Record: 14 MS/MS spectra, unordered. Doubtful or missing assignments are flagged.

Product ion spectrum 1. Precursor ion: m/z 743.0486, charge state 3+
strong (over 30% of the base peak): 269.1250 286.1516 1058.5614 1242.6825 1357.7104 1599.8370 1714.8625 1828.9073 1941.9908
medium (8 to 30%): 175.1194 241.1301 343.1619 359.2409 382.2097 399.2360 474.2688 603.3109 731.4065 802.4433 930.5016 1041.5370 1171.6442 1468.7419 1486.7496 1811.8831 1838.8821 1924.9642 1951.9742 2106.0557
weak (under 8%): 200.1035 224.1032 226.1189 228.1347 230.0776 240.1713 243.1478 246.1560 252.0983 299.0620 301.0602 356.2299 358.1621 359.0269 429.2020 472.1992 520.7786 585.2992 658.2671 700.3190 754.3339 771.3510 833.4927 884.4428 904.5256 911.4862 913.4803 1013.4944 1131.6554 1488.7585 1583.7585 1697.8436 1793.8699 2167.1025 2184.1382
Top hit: NK(carb)LNDLEDALQQAKEDLAR
Est. probability: 90%
Precursor mass error: -0.0 ppm; Bond coverage: 17 of 18; Protein's organism: Homo sapiens; Measured neutral mass: 2226.124 Da; Residues whose order the peaks leave open: N1-K2
Peak identities:
y1 175.1194
y2 246.1560
y3 359.2409
y4 474.2688
y5 603.3109
y6 731.4065
y7 802.4433
y8 930.5016
y9 1058.5614
y10 1171.6442
y11 1242.6825
y12 1357.7104
y13 1486.7496
y14 1599.8370
y15 1714.8625
y16 1828.9073
y17 1941.9908
b2 286.1516
b3 399.2360
b10^2 585.2992
y8-NH3 913.4803
y9-NH3 1041.5370
y9-H2O^2 520.7786
y13-H2O 1468.7419
y15-NH3 1697.8436
y16-NH3 1811.8831
y17-NH3 1924.9642
b2-NH3 269.1250
b3-NH3 382.2097
QA internal 200.1035
LN internal 228.1347
ND internal 230.0776
LND internal 343.1619
DLE internal 358.1621
LEDA internal 429.2020

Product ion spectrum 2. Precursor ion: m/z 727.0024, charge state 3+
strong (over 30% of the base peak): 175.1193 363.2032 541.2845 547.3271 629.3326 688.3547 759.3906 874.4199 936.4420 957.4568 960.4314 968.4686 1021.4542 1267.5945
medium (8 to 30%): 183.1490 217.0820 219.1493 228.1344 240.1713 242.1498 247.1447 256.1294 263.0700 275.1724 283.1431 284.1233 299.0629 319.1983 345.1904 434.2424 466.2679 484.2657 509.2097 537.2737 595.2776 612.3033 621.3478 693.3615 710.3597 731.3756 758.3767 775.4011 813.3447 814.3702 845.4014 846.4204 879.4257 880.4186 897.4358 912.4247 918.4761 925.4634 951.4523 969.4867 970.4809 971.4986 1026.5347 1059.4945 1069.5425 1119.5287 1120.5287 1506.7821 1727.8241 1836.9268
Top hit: KYAALC(triox)DVFVM(ox)DAFGTAHR
Est. probability: 85%
Alternatives: something else (prob. 15%)
Precursor mass error: -0.9 ppm; Bond coverage: 13 of 18; Protein's organism: Enterobacter cloacae; Measured neutral mass: 2177.985 Da; Residues whose order the peaks leave open: K1-A3, C6-D7, T16-H18
Peak identities:
y1 175.1193
y4 484.2657
y5 541.2845
y6 688.3547
y7 759.3906
y8 874.4199
y9 1021.4542
y10 1120.5287
y11 1267.5945
b3 363.2032
b4 434.2424
b5 547.3271
b7 813.3447
b8 912.4247
b9 1059.4945
y9-CH4SO 957.4568
b3-H2O 345.1904
VF-CO internal 219.1493
VF internal 247.1447
M(ox)D internal 263.0700
FVM(ox)D internal 509.2097

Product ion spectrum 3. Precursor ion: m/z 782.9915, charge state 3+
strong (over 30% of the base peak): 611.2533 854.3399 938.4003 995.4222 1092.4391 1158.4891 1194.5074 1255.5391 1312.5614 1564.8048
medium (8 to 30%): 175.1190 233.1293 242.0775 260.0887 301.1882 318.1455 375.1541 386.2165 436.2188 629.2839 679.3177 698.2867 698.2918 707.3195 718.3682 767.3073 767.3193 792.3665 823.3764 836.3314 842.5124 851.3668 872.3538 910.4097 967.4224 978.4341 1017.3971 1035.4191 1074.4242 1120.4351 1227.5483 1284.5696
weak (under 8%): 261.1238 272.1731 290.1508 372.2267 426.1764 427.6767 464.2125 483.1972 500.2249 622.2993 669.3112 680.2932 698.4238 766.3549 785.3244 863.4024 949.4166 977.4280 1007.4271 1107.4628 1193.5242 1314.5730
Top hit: HGSGSGQSSSYGPYGS(fo)GSGWSSSR
Est. probability: 80%
Alternatives: HGSGSGQSSSYGPYGSGS(fo)GWSSSR (prob. 5%); something else (prob. 15%)
The fragments leave the site open.
Protein's organism: Homo sapiens; Measured neutral mass: 2345.953 Da
Peak identities (best match):
y1 175.1190
y4 436.2188
y5 622.2993
y6 679.3177
y7 766.3549
y8 823.3764
y9 938.4003
y10 995.4222
y11 1158.4891
y12 1255.5391
y13 1312.5614
b5 426.1764
b6 483.1972
b7 611.2533
b8 698.2867
b9 785.3244
b10 872.3538
b11 1035.4191
b12 1092.4391
b9-H2O 767.3073
b10-H2O 854.3399
b10-H2O^2 427.6767
b11-H2O 1017.3971
b12-H2O 1074.4242
a11 1007.4271
PY-CO internal 233.1293
S(fo)GS-H2O internal 242.0775
S(fo)GS internal 260.0887
PY internal 261.1238
YGP internal 318.1455

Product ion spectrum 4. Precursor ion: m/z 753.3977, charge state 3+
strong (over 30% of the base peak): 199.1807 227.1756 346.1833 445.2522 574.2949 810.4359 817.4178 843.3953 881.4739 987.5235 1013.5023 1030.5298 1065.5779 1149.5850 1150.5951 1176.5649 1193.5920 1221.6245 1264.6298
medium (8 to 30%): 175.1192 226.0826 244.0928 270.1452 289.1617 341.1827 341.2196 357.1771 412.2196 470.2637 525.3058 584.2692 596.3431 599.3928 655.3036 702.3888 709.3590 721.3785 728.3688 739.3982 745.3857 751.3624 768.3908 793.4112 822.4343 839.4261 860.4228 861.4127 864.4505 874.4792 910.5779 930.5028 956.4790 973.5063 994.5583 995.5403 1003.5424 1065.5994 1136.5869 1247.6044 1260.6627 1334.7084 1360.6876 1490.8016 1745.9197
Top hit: IINEPTAAALAYGLDK(carb)EVGNR
Est. probability: 90%
Precursor mass error: +0.4 ppm; Bond coverage: 16 of 20; Measured neutral mass: 2257.171 Da; Residues whose order the peaks leave open: P5-A7, D15-K16
Peak identities:
y1 175.1192
y2 289.1617
y3 346.1833
y4 445.2522
y5 574.2949
y7 860.4228
y8 973.5063
y9 1030.5298
y10 1193.5920
y11 1264.6298
b2 227.1756
b3 341.2196
b4 470.2637
b7 739.3982
b8 810.4359
b9 881.4739
b10 994.5583
b11 1065.5994
y6-NH3 728.3688
y7-NH3 843.3953
y8-NH3 956.4790
y9-NH3 1013.5023
y10-NH3 1176.5649
y11-NH3 1247.6044
y12-NH3 1360.6876
b8-NH3 793.4112
b9-NH3 864.4505
a2 199.1807
NE-H2O internal 226.0826
NE internal 244.0928
PTA internal 270.1452
PTAA internal 341.1827
INE internal 357.1771
PTAAA internal 412.2196
PTAAAL internal 525.3058

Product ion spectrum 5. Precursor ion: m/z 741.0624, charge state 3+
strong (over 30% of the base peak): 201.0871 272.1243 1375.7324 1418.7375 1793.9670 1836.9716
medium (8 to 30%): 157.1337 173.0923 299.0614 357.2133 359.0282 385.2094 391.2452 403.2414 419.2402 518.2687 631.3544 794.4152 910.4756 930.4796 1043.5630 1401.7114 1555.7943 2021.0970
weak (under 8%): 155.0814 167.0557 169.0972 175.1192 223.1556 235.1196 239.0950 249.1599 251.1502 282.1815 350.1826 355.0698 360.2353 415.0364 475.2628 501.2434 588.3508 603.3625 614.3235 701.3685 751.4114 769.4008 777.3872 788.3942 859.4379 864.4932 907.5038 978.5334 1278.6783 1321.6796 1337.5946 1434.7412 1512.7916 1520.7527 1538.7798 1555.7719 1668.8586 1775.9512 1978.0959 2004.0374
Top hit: AEAIPALHPGQSAAIYLDGK(carb)R
Est. probability: 60%
Alternatives: something else (prob. 40%)
Measured neutral mass: 2220.165 Da
Peak identities:
y1 175.1192
y3 403.2414
y4 518.2687
y5 631.3544
y6 794.4152
y7 907.5038
y8 978.5334
y12 1321.6796
y13 1418.7375
y14 1555.7943
y17 1836.9716
y19 2021.0970
b2 201.0871
b3 272.1243
b4 385.2094
y4-NH3 501.2434
y5-NH3 614.3235
y6-NH3 777.3872
y13-NH3 1401.7114
y14-NH3 1538.7798
y14-H2O^2 769.4008
y17-NH3^2 910.4756
a2 173.0923
a4 357.2133
PG internal 155.0814
PA internal 169.0972
LH-CO internal 223.1556
HP internal 235.1196
LH internal 251.1502
AIP internal 282.1815
PALH internal 419.2402

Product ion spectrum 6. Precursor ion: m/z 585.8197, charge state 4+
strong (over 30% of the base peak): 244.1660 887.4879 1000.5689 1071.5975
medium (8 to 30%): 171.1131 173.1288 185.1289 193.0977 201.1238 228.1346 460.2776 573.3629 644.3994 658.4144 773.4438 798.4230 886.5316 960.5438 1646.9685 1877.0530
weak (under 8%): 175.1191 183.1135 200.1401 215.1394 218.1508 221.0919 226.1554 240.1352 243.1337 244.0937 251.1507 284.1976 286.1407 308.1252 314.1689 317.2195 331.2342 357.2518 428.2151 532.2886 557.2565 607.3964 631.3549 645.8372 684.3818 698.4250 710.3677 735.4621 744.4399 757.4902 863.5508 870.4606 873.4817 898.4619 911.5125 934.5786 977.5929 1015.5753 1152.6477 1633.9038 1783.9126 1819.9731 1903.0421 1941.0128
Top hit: unidentified
Measured neutral mass: 2339.250 Da

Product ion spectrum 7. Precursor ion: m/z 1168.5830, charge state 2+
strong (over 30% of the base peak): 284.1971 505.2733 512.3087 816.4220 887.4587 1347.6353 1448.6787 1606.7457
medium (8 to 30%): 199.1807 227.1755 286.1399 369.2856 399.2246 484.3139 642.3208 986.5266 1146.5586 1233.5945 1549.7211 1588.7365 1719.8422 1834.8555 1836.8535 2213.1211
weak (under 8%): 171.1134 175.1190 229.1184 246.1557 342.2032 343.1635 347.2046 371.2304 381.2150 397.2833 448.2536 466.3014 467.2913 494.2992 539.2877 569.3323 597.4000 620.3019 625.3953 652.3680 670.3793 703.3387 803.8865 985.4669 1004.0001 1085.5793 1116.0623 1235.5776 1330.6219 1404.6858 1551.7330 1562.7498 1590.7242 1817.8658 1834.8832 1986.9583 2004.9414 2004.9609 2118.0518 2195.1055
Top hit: none found
Measured neutral mass: 2335.151 Da

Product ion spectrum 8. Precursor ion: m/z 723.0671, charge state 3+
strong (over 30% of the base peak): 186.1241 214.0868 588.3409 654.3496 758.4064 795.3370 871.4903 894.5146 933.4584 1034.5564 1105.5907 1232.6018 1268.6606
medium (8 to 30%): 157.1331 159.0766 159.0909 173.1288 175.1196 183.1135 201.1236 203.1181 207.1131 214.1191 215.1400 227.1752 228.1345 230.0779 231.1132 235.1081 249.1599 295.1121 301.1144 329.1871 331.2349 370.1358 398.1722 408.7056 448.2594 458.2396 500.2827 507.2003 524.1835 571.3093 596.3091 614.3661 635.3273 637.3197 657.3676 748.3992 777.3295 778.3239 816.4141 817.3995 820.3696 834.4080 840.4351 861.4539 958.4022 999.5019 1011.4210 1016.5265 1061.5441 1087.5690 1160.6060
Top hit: unknown
Measured neutral mass: 2166.179 Da

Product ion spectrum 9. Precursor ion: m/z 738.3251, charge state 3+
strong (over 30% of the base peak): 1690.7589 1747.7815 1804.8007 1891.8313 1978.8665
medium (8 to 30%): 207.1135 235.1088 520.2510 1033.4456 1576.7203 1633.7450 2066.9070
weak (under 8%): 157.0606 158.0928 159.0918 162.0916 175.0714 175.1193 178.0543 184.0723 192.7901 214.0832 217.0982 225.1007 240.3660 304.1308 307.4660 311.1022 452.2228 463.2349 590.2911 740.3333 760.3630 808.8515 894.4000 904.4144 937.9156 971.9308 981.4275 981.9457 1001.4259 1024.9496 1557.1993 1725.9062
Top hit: FSSSGGGGGGGR(me)FSSSSGYGGGSSR
Est. probability: 80%
Alternatives: something else (prob. 20%)
Measured neutral mass: 2211.953 Da
Peak identities:
y1 175.1193
y5 463.2349
y6 520.2510
y8 740.3333
y11 1001.4259
y17 1576.7203
y18 1633.7450
y19 1690.7589
y20 1747.7815
y21 1804.8007
y22 1891.8313
y23 1978.8665
y24^2 1033.4456
b2 235.1088
y1-NH3 158.0928
y18-NH3^2 808.8515
y21-NH3^2 894.4000
y22-NH3^2 937.9156
y23-NH3^2 981.4275
y24-NH3^2 1024.9496
b2-H2O 217.0982
b3-H2O 304.1308
a2 207.1135
SS-H2O internal 157.0606
SS internal 175.0714

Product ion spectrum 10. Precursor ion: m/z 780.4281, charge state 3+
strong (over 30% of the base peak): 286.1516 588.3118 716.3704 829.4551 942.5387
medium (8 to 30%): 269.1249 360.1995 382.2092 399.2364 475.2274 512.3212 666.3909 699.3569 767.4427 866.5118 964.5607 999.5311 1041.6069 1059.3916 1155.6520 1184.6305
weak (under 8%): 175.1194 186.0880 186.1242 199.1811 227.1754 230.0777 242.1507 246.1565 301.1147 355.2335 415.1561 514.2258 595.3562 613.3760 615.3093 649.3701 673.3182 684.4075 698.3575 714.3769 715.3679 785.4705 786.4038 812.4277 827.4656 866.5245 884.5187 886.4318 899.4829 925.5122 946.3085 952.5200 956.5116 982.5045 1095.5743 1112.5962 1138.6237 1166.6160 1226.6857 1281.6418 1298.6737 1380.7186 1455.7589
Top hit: NK(carb)ILTATVDNANVLLQIDNAR
Est. probability: 85%
Alternatives: something else (prob. 15%)
Precursor mass error: +0.9 ppm; Bond coverage: 16 of 20; Protein's organism: Homo sapiens; Measured neutral mass: 2338.262 Da; Residues whose order the peaks leave open: N1-K2, T5-A6, T7-V8, D9-N10
Peak identities:
y1 175.1194
y2 246.1565
y3 360.1995
y4 475.2274
y5 588.3118
y6 716.3704
y7 829.4551
y8 942.5387
y9 1041.6069
y10 1155.6520
y11 1226.6857
y13 1455.7589
b2 286.1516
b3 399.2364
b4 512.3212
b6 684.4075
b8 884.5187
b11 1184.6305
b12 1298.6737
y6-H2O 698.3575
y7-NH3 812.4277
y8-NH3 925.5122
y10-NH3 1138.6237
b2-NH3 269.1249
b3-NH3 382.2092
b5-H2O 595.3562
b6-H2O 666.3909
b7-H2O 767.4427
b8-H2O 866.5118
b10-H2O 1095.5743
b11-H2O 1166.6160
b12-NH3 1281.6418
b13-NH3 1380.7186
NA internal 186.0880
IL-CO internal 199.1811
IL internal 227.1754
DN internal 230.0777
LQ internal 242.1507
DNA internal 301.1147
LLQ internal 355.2335
DNAN internal 415.1561

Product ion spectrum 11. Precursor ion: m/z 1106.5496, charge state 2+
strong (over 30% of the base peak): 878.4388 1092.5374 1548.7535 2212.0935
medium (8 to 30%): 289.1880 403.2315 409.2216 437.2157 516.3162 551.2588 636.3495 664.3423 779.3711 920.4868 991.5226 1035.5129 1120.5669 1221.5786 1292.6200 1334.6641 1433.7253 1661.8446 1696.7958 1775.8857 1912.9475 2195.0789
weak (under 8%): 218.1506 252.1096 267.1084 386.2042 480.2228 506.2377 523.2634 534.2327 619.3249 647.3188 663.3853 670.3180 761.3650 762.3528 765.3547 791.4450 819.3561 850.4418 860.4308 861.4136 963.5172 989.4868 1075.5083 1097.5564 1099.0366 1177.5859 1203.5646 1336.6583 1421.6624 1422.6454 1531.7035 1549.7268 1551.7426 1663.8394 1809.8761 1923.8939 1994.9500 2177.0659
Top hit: LGEHNIDVLEGN(deam)EQFINAAK
Est. probability: 99%
Precursor mass error: +1.7 ppm; Bond coverage: 16 of 19; Protein's organism: Sus scrofa; Measured neutral mass: 2211.085 Da; Residues whose order the peaks leave open: L1-E3, A19-K20
Peak identities:
y2 218.1506
y3 289.1880
y4 403.2315
y5 516.3162
y6 663.3853
y7 791.4450
y8 920.4868
y9 1035.5129
y10 1092.5374
y11 1221.5786
y12 1334.6641
y13 1433.7253
y14 1548.7535
y15 1661.8446
y16 1775.8857
y17 1912.9475
b4 437.2157
b5 551.2588
b6 664.3423
b7 779.3711
b8 878.4388
b9 991.5226
b10 1120.5669
b11 1177.5859
b12 1292.6200
b13 1421.6624
b14 1549.7268
b15 1696.7958
b16 1809.8761
b18 1994.9500
y4-NH3 386.2042
y10-NH3 1075.5083
y11-H2O 1203.5646
b5-NH3 534.2327
b6-NH3 647.3188
b7-H2O 761.3650
b8-H2O 860.4308
b8-NH3 861.4136
b14-H2O 1531.7035
a4 409.2216
a5 523.2634
a6 636.3495
a8 850.4418
precursor-H2O^2 1097.5564
precursor 2212.0935
HN internal 252.1096
EH internal 267.1084
HNID internal 480.2228

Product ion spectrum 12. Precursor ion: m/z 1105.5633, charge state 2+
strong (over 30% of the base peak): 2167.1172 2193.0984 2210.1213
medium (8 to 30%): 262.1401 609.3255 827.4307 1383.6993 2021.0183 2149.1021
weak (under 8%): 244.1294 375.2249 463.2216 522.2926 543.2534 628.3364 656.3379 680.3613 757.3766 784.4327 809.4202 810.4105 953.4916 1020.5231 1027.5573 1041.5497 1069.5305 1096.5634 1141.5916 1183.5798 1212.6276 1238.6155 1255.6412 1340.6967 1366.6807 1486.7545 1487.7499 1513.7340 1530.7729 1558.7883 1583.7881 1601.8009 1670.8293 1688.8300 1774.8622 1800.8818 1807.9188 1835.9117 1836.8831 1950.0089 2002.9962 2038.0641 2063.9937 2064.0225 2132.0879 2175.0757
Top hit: EREQIK(carb)SLNNQFASFIDK
Est. probability: 70%
Alternatives: something else (prob. 30%)
Measured neutral mass: 2209.112 Da
Peak identities:
y2 262.1401
y3 375.2249
y4 522.2926
y5 609.3255
y6 680.3613
y9 1069.5305
y10 1183.5798
b4 543.2534
b5 656.3379
b6 827.4307
b8 1027.5573
b9 1141.5916
b10 1255.6412
b11 1383.6993
b12 1530.7729
b13 1601.8009
b14 1688.8300
b15 1835.9117
b17 2064.0225
y2-H2O 244.1294
b6-H2O 809.4202
b6-NH3 810.4105
b10-NH3 1238.6155
b11-NH3 1366.6807
b12-NH3 1513.7340
b12-NH3^2 757.3766
b13-H2O 1583.7881
b14-H2O 1670.8293
a15 1807.9188
precursor-H2O^2 1096.5634
precursor 2210.1213
SFID internal 463.2216

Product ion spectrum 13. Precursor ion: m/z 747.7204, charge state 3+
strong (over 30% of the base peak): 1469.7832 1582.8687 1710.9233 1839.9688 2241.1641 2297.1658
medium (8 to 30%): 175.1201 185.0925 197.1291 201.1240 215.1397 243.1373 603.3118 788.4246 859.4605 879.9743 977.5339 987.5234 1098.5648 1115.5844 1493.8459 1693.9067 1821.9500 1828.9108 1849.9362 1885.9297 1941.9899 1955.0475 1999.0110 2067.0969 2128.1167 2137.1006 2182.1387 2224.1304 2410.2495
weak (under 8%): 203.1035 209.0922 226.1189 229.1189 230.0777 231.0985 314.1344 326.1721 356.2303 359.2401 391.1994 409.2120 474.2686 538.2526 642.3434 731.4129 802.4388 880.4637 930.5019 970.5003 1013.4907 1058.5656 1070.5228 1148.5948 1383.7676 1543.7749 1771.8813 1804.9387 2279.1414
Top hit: NKLNDLEDALQQAK(cam)EDLAR
Est. probability: 70%
Alternatives: something else (prob. 30%)
Measured neutral mass: 2240.139 Da
Peak identities:
y1 175.1201
y3 359.2401
y4 474.2686
y5 603.3118
y6 788.4246
y7 859.4605
y8 987.5234
y9 1115.5844
y13 1543.7749
y15 1771.8813
y16 1885.9297
y17 1999.0110
b3 356.2303
b9 1013.4907
y8-NH3 970.5003
y9-NH3 1098.5648
b2-NH3 226.1189
precursor 2241.1641

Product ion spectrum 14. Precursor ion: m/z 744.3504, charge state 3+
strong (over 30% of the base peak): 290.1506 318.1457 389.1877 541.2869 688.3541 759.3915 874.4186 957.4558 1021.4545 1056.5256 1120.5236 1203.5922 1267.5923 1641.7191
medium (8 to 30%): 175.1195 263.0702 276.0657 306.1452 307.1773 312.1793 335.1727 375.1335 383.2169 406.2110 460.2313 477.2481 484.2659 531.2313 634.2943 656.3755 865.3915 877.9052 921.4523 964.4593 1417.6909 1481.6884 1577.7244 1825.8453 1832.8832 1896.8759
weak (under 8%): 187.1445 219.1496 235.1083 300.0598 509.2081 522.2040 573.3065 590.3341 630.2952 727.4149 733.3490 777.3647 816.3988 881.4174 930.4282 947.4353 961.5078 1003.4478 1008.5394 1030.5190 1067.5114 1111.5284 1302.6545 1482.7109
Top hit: (carb)-KYAALC(cam)DVFVM(ox)DAFGTAHR
Est. probability: 75%
Alternatives: K(carb)YAALC(cam)DVFVM(ox)DAFGTAHR (prob. 10%)
The fragments leave the site open.
Protein's organism: Enterobacter cloacae; Measured neutral mass: 2230.029 Da
Peak identities (best match):
y1 175.1195
y2 312.1793
y3 383.2169
y4 484.2659
y5 541.2869
y6 688.3541
y7 759.3915
y8 874.4186
y9 1021.4545
y10 1120.5236
y11 1267.5923
y11^2 634.2943
y13 1481.6884
y14 1641.7191
y15^2 877.9052
y16 1825.8453
y17 1896.8759
b2 335.1727
b3 406.2110
b4 477.2481
b5 590.3341
b7 865.3915
b8 964.4593
b9 1111.5284
y9-CH4SO 957.4558
y9-H2O 1003.4478
y10-CH4SO 1056.5256
y11-CH4SO 1203.5922
y13-CH4SO 1417.6909
y14-CH4SO 1577.7244
y17-CH4SO 1832.8832
b2-NH3 318.1457
b3-NH3 389.1877
b5-NH3 573.3065
b8-NH3 947.4353
a2 307.1773
YA internal 235.1083
M(ox)D internal 263.0702
C(cam)D internal 276.0657
YAA internal 306.1452
C(cam)DV internal 375.1335
FVM(ox)D internal 509.2081
C(cam)DVF internal 522.2040

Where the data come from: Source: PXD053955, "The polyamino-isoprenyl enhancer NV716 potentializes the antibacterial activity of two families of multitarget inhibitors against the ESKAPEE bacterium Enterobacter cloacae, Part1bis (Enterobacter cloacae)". Taxonomy: Enterobacter cloacae. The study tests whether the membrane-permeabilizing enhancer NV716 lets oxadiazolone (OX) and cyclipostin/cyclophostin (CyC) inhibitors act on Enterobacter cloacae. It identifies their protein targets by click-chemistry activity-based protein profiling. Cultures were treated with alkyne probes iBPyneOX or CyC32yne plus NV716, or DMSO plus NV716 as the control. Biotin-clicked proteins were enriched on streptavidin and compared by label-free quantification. Peptides were produced with trypsin as the protease. The mass spectrometer was Q Exactive Plus. Fragment peaks have been charge-reduced to 1+ wherever their charge could be determined.